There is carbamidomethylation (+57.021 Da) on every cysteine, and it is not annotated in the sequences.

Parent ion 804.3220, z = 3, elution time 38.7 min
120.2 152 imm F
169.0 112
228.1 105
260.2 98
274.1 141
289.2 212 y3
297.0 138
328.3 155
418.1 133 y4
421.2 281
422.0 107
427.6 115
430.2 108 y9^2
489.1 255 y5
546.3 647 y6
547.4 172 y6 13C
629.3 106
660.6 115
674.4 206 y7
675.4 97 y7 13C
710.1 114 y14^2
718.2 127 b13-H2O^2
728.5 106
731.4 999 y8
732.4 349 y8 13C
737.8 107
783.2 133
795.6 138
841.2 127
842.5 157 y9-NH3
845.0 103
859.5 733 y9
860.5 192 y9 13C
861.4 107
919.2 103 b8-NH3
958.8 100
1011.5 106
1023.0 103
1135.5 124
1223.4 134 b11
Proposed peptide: NGFDEDEEGDDETVQGQGAEGGR [0.90]
Modified residues: none
Elemental formula: C94H139N29O46
Theoretical neutral mass: 2409.9429 Da
Mass error: +0.5 ppm
Bond coverage: 9 of 22
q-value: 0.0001
Neutral mass: 2409.944 Da
Order not shown by the fragments: N1-G9, E12-V14, G21-R23

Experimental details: The biological material was derived from Methylorubrum extorquens PA1. Experimental condition: strain: PA1; material: bacterial cells; setting: in planta (Arabidopsis thaliana phyllosphere). Digestion of the proteins employed trypsin. Acquired on Orbitrap Fusion with HCD. MS2 resolution: low (0.5 m/z tolerance).